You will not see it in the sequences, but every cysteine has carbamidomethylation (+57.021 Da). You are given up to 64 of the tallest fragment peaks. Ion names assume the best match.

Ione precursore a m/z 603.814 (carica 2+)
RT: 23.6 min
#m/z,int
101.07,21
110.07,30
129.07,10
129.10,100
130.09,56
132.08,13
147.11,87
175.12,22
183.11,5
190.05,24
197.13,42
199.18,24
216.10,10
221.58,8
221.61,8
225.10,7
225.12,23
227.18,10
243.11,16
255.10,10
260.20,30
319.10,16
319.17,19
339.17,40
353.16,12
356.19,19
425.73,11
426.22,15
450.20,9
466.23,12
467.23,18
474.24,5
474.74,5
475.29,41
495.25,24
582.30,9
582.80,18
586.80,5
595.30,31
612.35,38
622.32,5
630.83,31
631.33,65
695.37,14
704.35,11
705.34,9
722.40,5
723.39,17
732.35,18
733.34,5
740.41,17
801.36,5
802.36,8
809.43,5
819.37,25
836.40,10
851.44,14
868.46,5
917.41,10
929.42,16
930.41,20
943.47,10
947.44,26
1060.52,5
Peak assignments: 147.11: y1 +K | 260.20: y2 +I | 475.29: y4 +SQ | 612.35: y5 +H | 740.41: y6 +Q | 868.46: y7 +Q | 225.12: b2 +[Gln->pyro-Glu]-QL | 339.17: b3 +N | 467.23: b4 +Q | 732.35: b6 +QH | 819.37: b7 +S | 947.44: b8 +Q | 1060.52: b9 +I | 129.10: y1-H2O | 130.09: y1-NH3 | 722.40: y6-H2O | 723.39: y6-NH3 | 851.44: y7-NH3 | 425.73: y7-H2O 2+ | 426.22: y7-NH3 2+ | 450.20: b4-NH3 | 801.36: b7-H2O | 802.36: b7-NH3 | 929.42: b8-H2O | 930.41: b8-NH3 | 197.13: a2 | 704.35: a6 | 595.30: precursor-NH3 2+ | 216.10: int SQ | 225.10: int HS | 243.11: int NQ | 353.16: int QHS | 356.19: int LNQ | 101.07: Q immonium | 110.07: H immonium
Call: [Gln->pyro-Glu]-QLNQQHSQIK - firm
Mods: cyclisation to pyroglutamate on the N-terminus; Formula: C51H83N17O17; Theoretical neutral mass: 1205.6153 Da; Intensity explained: 67%; Bond coverage: 8 of 9; Protein: Angiopoietin-related protein 3 (ANGPTL3, Q9Y5C1); Protein's organism: Homo sapiens

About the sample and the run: Species: Homo sapiens. Sample details: material: liver tissue; method: LC-MS/MS, Q Exactive HF. Enzyme used for proteolysis: trypsin. Ions fragmented via HCD.